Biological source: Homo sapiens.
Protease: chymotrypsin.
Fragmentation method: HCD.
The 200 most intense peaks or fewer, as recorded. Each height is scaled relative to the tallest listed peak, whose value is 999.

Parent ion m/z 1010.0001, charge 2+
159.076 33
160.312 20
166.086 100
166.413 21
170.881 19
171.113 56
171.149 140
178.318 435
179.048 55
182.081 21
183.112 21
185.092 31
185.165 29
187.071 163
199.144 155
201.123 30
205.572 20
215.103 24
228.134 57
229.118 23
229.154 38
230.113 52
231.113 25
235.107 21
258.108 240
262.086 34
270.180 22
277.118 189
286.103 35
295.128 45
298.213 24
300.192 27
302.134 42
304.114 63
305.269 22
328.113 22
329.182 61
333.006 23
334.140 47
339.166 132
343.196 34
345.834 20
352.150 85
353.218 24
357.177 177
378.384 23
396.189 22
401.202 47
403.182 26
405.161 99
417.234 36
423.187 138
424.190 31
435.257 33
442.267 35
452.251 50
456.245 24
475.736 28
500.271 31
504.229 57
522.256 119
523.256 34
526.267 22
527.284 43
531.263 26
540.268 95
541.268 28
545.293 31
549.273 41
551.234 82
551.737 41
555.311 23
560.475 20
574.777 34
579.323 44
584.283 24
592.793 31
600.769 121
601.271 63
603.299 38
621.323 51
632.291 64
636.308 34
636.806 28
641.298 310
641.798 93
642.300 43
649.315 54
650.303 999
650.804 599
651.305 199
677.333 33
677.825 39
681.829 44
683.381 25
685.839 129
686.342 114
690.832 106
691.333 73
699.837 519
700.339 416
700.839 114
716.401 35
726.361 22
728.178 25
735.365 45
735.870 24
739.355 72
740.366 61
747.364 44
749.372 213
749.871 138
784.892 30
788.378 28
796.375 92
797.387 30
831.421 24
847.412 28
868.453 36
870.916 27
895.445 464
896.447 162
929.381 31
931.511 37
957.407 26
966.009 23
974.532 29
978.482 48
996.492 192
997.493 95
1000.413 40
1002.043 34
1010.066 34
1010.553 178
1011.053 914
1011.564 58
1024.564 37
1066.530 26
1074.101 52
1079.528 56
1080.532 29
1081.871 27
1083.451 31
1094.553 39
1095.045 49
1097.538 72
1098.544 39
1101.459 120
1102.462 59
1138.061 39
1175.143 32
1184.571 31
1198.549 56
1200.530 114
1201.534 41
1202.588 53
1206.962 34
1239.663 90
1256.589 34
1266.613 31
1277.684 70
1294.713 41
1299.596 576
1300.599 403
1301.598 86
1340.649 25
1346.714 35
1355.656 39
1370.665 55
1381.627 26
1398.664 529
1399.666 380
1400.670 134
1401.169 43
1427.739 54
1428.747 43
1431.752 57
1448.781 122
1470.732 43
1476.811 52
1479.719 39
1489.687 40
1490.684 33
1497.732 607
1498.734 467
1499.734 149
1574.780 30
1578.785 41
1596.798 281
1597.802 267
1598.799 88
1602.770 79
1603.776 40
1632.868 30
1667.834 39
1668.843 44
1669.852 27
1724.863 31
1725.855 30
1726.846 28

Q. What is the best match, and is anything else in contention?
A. VVTAAHC(+57.02)GVTTSDVVVAGEF
P(correct): 0.99

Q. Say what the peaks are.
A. 166.09 = y1, 295.13 = y2, 352.15 = y3, 423.19 = y4, 522.26 = y5, 621.32 = y6, 199.14 = b2, 300.19 = b3, 442.27 = b5, 579.32 = b6, 739.36 = b7, 796.38 = b8, 895.45 = b9, 996.49 = b10, 1097.54 = b11, 549.27 = b11(2+), 1184.57 = b12, 592.79 = b12(2+), 1299.60 = b13, 650.30 = b13(2+), 1398.66 = b14, 699.84 = b14(2+), 1497.73 = b15, 749.37 = b15(2+), 1596.80 = b16, 1667.83 = b17, 1724.86 = b18, 277.12 = y2-H2O, 334.14 = y3-H2O, 353.22 = b4-H2O, 978.48 = b10-H2O, 1079.53 = b11-H2O, 540.27 = b11-H2O(2+), 641.30 = b13-H2O(2+), 690.83 = b14-H2O(2+), 1479.72 = b15-H2O, 1578.79 = b16-H2O, 171.15 = a2, 1370.67 = a14, 159.08 = internal GE-CO, 171.11 = internal VA, 183.11 = internal VT-H2O, 187.07 = internal GE, 201.12 = internal VT, 215.10 = internal DV, 228.13 = internal VAG, 258.11 = internal AGE, 270.18 = internal VVA, 286.10 = internal TSD-H2O, 298.21 = internal VVV, 302.13 = internal SDV, 304.11 = internal TSD, 343.20 = internal VTAA, 357.18 = internal VAGE, 401.20 = internal SDVV, 403.18 = internal TSDV, 405.16 = internal TTSD, 424.19 = y4 iso1, 523.26 = y5 iso1, 641.80 = b13-H2O(2+) iso1, 642.30 = b13-H2O(2+) iso2, 650.80 = b13(2+) iso1, 651.31 = b13(2+) iso2, 691.33 = b14-H2O(2+) iso1, 700.34 = b14(2+) iso1, 700.84 = b14(2+) iso2, 740.37 = b7 iso1, 749.87 = b15(2+) iso1, 896.45 = b9 iso1, 997.49 = b10 iso1, 1080.53 = b11-H2O iso1, 1098.54 = b11 iso1, 1300.60 = b13 iso1, 1301.60 = b13 iso2, 1399.67 = b14 iso1, 1400.67 = b14 iso2, 1498.73 = b15 iso1, 1499.73 = b15 iso2, 1597.80 = b16 iso1, 1598.80 = b16 iso2, 1668.84 = b17 iso1, 1669.85 = b17 iso2, 1725.86 = b18 iso1, 1726.85 = b18 iso2

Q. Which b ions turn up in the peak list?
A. b2, b3, b5, b6, b7, b8, b9, b10, b11, b12, b13, b14, b15, b16, b17 and b18.

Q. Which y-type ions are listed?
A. y1, y2, y3, y4, y5 and y6.

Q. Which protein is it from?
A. Chymotrypsinogen B (P00767, Bos taurus), residues 52 to 71; number of other genes with the same peptide: 1.